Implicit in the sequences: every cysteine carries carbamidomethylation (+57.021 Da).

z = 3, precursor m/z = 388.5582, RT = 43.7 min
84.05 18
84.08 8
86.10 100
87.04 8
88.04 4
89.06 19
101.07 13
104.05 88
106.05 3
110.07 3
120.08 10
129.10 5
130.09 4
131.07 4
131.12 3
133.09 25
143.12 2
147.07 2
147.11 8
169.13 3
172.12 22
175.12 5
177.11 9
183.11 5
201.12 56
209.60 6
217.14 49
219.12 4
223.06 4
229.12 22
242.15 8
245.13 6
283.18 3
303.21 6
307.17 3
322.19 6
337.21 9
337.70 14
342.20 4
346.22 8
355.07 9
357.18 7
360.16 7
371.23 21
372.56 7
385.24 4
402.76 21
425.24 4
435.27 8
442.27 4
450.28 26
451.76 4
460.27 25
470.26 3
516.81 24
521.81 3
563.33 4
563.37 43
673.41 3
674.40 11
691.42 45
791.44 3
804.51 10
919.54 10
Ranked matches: {"MLDIQLFRK": 0.99}
Elemental formula: C53H90N14O13S
Monoisotopic mass: 1162.6533 Da
Precursor error: -0.4 ppm
Explained intensity: 75%
Taxon: Cupriavidus necator
Measured neutral mass: 1162.653 Da
Residues whose order the peaks leave open: none
Explained peaks:
84.05  imm. Q-NH3
84.08  imm. K-NH3
86.10  imm. L/I
88.04  imm. D
101.07  imm. Q
104.05  imm. M
120.08  imm. F
129.10  y1-H2O
130.09  y1-NH3
147.11  y1
201.12  internal-LD-CO
217.14  a2
229.12  internal-LD
242.15  internal-IQ
245.13  b2
303.21  y2
337.70  y5-NH3++
342.20  internal-LDI
346.22  y5++
357.18  internal-DIQ
360.16  b3
402.76  y6++
450.28  y3
451.76  y7-NH3++
460.27  y7++
470.26  internal-LDIQ
516.81  y8++
563.37  y4
674.40  y5-NH3
691.42  y5
804.51  y6
919.54  y7

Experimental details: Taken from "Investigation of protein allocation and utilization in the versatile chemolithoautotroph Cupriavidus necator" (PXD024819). The sample was taken from Cupriavidus necator H16. Sample conditions: strain: H16 (DSM 428); genome: GCA_000009285.2; material: whole cells; setting: chemostat steady state; medium: minimal medium, ammonium limitation (fructose carbon source); dilution rate: 0.20 per hour. Enzyme used for proteolysis: trypsin. Fragment spectra were generated by HCD and measured on Q Exactive HF.